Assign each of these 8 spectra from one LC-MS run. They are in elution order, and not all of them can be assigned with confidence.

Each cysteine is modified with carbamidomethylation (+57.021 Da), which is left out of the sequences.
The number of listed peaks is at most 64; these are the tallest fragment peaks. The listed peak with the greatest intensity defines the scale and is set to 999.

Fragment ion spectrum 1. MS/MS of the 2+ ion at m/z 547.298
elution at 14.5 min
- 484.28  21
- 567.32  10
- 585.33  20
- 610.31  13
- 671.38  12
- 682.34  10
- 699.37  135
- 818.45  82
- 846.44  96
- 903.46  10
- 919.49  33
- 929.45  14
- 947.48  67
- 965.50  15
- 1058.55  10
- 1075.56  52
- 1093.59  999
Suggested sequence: RDVITNFTK, probability 99%
Chemical formula: C48H80N14O15 | Taxon: Periconia digitata | Measured neutral mass: 1092.581 Da | Order not fixed by the main ion series: R1-I4
Labelled peaks:
- 484.28  21 b(4)
- 567.32  10 b(5)-H2O
- 585.33  20 b(5)
- 610.31  13 y(5)
- 671.38  12 a(6)
- 682.34  10 b(6)-NH3
- 699.37  135 b(6)
- 818.45  82 a(7)
- 846.44  96 b(7)
- 903.46  10 unassigned
- 919.49  33 y(8)-H2O
- 929.45  14 unassigned
- 947.48  67 b(8)
- 965.50  15 unassigned
- 1058.55  10 unassigned
- 1075.56  52 unassigned
- 1093.59  999 precursor

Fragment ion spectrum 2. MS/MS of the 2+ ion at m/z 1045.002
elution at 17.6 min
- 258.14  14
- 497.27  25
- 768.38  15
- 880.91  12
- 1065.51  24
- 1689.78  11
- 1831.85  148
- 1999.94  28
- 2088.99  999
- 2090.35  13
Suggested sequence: APAAEAEKPAEPAEETPAAPAA, probability 90%
Chemical formula: C90H141N23O34 | Taxon: Periconia digitata | Measured neutral mass: 2087.989 Da | Order not fixed by the main ion series: A1-K8, P9-E11, P12-T16, P20-A21
Labelled peaks:
- 258.14  14 y(3)
- 497.27  25 y(6)
- 768.38  15 b(8)
- 880.91  12 b(18)²⁺
- 1065.51  24 b(11)
- 1689.78  11 b(17)
- 1831.85  148 b(19)
- 1999.94  28 b(21)
- 2088.99  999 precursor
- 2090.35  13 unassigned

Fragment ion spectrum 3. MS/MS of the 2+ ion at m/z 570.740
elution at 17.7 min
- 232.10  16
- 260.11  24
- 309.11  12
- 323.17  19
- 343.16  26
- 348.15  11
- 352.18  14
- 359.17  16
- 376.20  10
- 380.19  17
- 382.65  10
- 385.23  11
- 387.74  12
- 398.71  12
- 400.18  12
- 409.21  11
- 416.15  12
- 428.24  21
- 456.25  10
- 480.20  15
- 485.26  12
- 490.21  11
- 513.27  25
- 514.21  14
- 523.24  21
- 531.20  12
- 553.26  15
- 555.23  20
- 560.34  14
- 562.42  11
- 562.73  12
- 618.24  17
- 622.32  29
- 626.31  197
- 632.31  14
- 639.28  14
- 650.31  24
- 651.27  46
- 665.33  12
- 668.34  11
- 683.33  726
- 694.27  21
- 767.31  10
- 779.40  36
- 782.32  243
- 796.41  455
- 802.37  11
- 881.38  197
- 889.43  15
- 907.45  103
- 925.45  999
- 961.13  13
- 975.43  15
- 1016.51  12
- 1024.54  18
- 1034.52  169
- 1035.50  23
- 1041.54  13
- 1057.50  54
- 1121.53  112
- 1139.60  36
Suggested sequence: unidentified
Measured neutral mass: 1139.465 Da

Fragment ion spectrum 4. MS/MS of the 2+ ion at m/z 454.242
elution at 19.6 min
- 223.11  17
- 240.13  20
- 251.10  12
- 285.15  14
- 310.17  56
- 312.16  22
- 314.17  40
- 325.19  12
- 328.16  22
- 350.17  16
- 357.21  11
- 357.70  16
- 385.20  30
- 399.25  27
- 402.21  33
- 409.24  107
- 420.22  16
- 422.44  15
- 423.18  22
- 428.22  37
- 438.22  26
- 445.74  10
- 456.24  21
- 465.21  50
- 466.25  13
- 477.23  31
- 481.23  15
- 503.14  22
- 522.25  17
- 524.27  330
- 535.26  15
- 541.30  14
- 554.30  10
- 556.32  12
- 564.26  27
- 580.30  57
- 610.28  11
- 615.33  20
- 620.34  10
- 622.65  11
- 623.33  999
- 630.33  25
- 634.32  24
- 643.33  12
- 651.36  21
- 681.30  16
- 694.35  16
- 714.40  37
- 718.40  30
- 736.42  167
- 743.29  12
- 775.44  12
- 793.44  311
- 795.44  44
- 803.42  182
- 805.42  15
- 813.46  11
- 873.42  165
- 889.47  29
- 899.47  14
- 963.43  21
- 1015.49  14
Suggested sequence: NGLVDVYK, probability 99%
Chemical formula: C41H66N10O13 | Taxon: Periconia digitata | Measured neutral mass: 906.469 Da | Order not fixed by the main ion series: Y7-K8
Labelled peaks:
- 223.11  17 unassigned
- 240.13  20 unassigned
- 251.10  12 unassigned
- 285.15  14 b(3)
- 310.17  56 y(2)
- 312.16  22 unassigned
- 314.17  40 internal VDV
- 325.19  12 unassigned
- 328.16  22 unassigned
- 350.17  16 unassigned
- 357.21  11 unassigned
- 357.70  16 unassigned
- 385.20  30 internal GLVD
- 399.25  27 unassigned
- 402.21  33 unassigned
- 409.24  107 y(3)
- 420.22  16 unassigned
- 422.44  15 unassigned
- 423.18  22 unassigned
- 428.22  37 unassigned
- 438.22  26 unassigned
- 445.74  10 unassigned
- 456.24  21 unassigned
- 465.21  50 unassigned
- 466.25  13 unassigned
- 477.23  31 internal VDVY
- 481.23  15 unassigned
- 503.14  22 unassigned
- 522.25  17 unassigned
- 524.27  330 y(4)
- 535.26  15 unassigned
- 541.30  14 unassigned
- 554.30  10 unassigned
- 556.32  12 unassigned
- 564.26  27 unassigned
- 580.30  57 b(6)-H2O
- 610.28  11 unassigned
- 615.33  20 unassigned
- 620.34  10 unassigned
- 622.65  11 unassigned
- 623.33  999 y(5)
- 630.33  25 unassigned
- 634.32  24 unassigned
- 643.33  12 unassigned
- 651.36  21 unassigned
- 681.30  16 unassigned
- 694.35  16 unassigned
- 714.40  37 unassigned
- 718.40  30 y(6)-H2O
- 736.42  167 y(6)
- 743.29  12 unassigned
- 775.44  12 y(7)-H2O
- 793.44  311 y(7)
- 795.44  44 unassigned
- 803.42  182 unassigned
- 805.42  15 unassigned
- 813.46  11 unassigned
- 873.42  165 unassigned
- 889.47  29 unassigned
- 899.47  14 unassigned
- 963.43  21 unassigned
- 1015.49  14 unassigned

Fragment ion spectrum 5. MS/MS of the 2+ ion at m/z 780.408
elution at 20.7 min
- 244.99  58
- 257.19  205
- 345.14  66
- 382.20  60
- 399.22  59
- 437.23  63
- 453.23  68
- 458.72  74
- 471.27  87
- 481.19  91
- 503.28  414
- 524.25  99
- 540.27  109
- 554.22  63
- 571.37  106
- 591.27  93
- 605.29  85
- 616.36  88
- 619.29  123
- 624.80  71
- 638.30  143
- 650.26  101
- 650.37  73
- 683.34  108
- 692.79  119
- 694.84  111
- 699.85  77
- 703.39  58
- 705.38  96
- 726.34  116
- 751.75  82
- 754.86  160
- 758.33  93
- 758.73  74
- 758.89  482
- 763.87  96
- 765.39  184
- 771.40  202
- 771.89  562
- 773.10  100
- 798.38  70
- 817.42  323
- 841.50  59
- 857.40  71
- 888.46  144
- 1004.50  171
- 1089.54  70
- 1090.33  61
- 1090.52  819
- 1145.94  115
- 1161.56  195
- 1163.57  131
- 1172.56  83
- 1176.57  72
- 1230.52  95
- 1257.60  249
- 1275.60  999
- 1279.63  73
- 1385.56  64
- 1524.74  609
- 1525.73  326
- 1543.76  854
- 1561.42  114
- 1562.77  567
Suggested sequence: (carb)-KLNASDANSLNIEK, probability 85%
Chemical formula: C64H110N20O25 | Taxon: Periconia digitata | Measured neutral mass: 1558.801 Da | Order not fixed by the main ion series: S5-D6, N11-K14
Labelled peaks:
- 244.99  58 unassigned
- 257.19  205 a(2)
- 345.14  66 internal ASDA
- 382.20  60 b(3)-NH3
- 399.22  59 unassigned
- 437.23  63 unassigned
- 453.23  68 unassigned
- 458.72  74 unassigned
- 471.27  87 unassigned
- 481.19  91 unassigned
- 503.28  414 y(4)
- 524.25  99 unassigned
- 540.27  109 b(5)-NH3
- 554.22  63 unassigned
- 571.37  106 unassigned
- 591.27  93 unassigned
- 605.29  85 unassigned
- 616.36  88 y(5)
- 619.29  123 unassigned
- 624.80  71 unassigned
- 638.30  143 y(12)²⁺
- 650.26  101 unassigned
- 650.37  73 unassigned
- 683.34  108 unassigned
- 692.79  119 unassigned
- 694.84  111 y(13)²⁺
- 699.85  77 unassigned
- 703.39  58 y(6)
- 705.38  96 unassigned
- 726.34  116 b(7)-NH3
- 751.75  82 unassigned
- 754.86  160 unassigned
- 758.33  93 unassigned
- 758.73  74 unassigned
- 758.89  482 unassigned
- 763.87  96 unassigned
- 765.39  184 unassigned
- 771.40  202 precursor-H2O²⁺
- 771.89  562 precursor-NH3²⁺
- 773.10  100 unassigned
- 798.38  70 unassigned
- 817.42  323 y(7)
- 841.50  59 unassigned
- 857.40  71 b(8)
- 888.46  144 y(8)
- 1004.50  171 unassigned
- 1089.54  70 unassigned
- 1090.33  61 unassigned
- 1090.52  819 y(10)
- 1145.94  115 unassigned
- 1161.56  195 y(11)
- 1163.57  131 unassigned
- 1172.56  83 unassigned
- 1176.57  72 unassigned
- 1230.52  95 unassigned
- 1257.60  249 unassigned
- 1275.60  999 y(12)
- 1279.63  73 unassigned
- 1385.56  64 unassigned
- 1524.74  609 unassigned
- 1525.73  326 unassigned
- 1543.76  854 unassigned
- 1561.42  114 unassigned
- 1562.77  567 unassigned

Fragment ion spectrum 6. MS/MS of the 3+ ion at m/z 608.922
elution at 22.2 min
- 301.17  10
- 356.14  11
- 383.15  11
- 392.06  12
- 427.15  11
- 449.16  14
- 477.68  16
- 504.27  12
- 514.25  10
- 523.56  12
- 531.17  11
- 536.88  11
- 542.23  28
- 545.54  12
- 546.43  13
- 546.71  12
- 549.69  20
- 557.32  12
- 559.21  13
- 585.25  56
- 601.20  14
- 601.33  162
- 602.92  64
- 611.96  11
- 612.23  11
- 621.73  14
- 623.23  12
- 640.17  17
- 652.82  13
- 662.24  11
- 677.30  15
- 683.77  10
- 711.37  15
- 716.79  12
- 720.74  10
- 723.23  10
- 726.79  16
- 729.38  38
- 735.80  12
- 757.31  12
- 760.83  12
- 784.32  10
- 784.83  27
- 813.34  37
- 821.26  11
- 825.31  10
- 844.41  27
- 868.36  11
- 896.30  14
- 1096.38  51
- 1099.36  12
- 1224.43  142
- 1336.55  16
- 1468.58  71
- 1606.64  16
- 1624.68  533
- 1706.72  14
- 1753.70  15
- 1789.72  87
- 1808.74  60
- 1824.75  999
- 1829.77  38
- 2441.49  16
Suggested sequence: AEGVDLSQQDQPLESR and an iron(III) ion in place of three protons (+52.911 Da), position not fixed by the fragments, probability 90%
Taxon: Periconia digitata | Measured neutral mass: 1823.744 Da
Labelled peaks:
- 301.17  10 y(5)²⁺
- 356.14  11 unassigned
- 383.15  11 unassigned
- 392.06  12 unassigned
- 427.15  11 unassigned
- 449.16  14 unassigned
- 477.68  16 unassigned
- 504.27  12 y(4)
- 514.25  10 unassigned
- 523.56  12 unassigned
- 531.17  11 unassigned
- 536.88  11 unassigned
- 542.23  28 y(14)³⁺
- 545.54  12 unassigned
- 546.43  13 unassigned
- 546.71  12 unassigned
- 549.69  20 unassigned
- 557.32  12 unassigned
- 559.21  13 unassigned
- 585.25  56 y(15)³⁺
- 601.20  14 unassigned
- 601.33  162 y(5)
- 602.92  64 precursor-H2O³⁺
- 611.96  11 unassigned
- 612.23  11 unassigned
- 621.73  14 unassigned
- 623.23  12 unassigned
- 640.17  17 unassigned
- 652.82  13 unassigned
- 662.24  11 unassigned
- 677.30  15 unassigned
- 683.77  10 unassigned
- 711.37  15 y(6)-H2O
- 716.79  12 unassigned
- 720.74  10 unassigned
- 723.23  10 unassigned
- 726.79  16 unassigned
- 729.38  38 y(6)
- 735.80  12 unassigned
- 757.31  12 unassigned
- 760.83  12 unassigned
- 784.32  10 y(13)²⁺
- 784.83  27 unassigned
- 813.34  37 unassigned
- 821.26  11 unassigned
- 825.31  10 unassigned
- 844.41  27 y(7)
- 868.36  11 y(15)-H2O²⁺
- 896.30  14 unassigned
- 1096.38  51 b(10)
- 1099.36  12 unassigned
- 1224.43  142 b(11)
- 1336.55  16 unassigned
- 1468.58  71 y(12)
- 1606.64  16 y(14)-H2O
- 1624.68  533 y(14)
- 1706.72  14 unassigned
- 1753.70  15 y(15)
- 1789.72  87 unassigned
- 1808.74  60 unassigned
- 1824.75  999 precursor
- 1829.77  38 unassigned
- 2441.49  16 unassigned

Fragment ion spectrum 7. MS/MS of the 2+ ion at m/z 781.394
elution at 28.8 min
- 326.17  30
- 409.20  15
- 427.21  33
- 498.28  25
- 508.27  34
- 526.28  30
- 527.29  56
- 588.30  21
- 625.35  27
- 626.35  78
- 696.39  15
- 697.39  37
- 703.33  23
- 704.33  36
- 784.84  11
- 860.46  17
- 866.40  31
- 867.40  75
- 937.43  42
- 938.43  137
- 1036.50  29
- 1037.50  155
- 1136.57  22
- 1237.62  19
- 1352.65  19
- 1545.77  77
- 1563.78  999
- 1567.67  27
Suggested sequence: PLDTVVAYDEGNLR, probability 99%
Chemical formula: C68H108N18O24 | Taxon: Periconia digitata | Measured neutral mass: 1560.773 Da | Order not fixed by the main ion series: P1-D3, E10-R14
Labelled peaks:
- 326.17  30 b(3)
- 409.20  15 b(4)-H2O
- 427.21  33 b(4)
- 498.28  25 unassigned
- 508.27  34 b(5)-H2O
- 526.28  30 b(5)
- 527.29  56 unassigned
- 588.30  21 y(5)
- 625.35  27 b(6)
- 626.35  78 unassigned
- 696.39  15 b(7)
- 697.39  37 unassigned
- 703.33  23 y(6)
- 704.33  36 unassigned
- 784.84  11 unassigned
- 860.46  17 unassigned
- 866.40  31 y(7)
- 867.40  75 unassigned
- 937.43  42 y(8)
- 938.43  137 unassigned
- 1036.50  29 y(9)
- 1037.50  155 unassigned
- 1136.57  22 unassigned
- 1237.62  19 unassigned
- 1352.65  19 unassigned
- 1545.77  77 unassigned
- 1563.78  999 unassigned
- 1567.67  27 unassigned

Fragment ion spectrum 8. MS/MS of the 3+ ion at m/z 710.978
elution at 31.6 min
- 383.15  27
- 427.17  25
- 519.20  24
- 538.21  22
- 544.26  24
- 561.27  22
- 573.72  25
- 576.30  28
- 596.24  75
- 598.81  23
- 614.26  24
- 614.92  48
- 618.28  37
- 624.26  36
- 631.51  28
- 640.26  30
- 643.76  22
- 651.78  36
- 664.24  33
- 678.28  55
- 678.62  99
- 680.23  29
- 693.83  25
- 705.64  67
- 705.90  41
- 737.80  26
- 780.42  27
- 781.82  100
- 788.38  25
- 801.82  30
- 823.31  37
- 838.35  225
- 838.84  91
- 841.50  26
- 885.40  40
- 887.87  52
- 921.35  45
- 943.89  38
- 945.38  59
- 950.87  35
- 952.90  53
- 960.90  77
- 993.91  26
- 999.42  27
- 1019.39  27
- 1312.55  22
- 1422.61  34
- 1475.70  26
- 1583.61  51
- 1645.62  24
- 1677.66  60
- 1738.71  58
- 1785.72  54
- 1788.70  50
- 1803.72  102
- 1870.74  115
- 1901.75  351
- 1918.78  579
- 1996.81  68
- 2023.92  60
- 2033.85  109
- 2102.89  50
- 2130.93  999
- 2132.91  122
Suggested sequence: unassigned
Measured neutral mass: 2129.912 Da

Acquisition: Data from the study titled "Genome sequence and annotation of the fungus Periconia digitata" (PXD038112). This one is from Periconia digitata. Sample details: strain: Y3 (CNCM I-4278); material: mycelium. enzyme=trypsin. Note that the instrument was timsTOF Pro.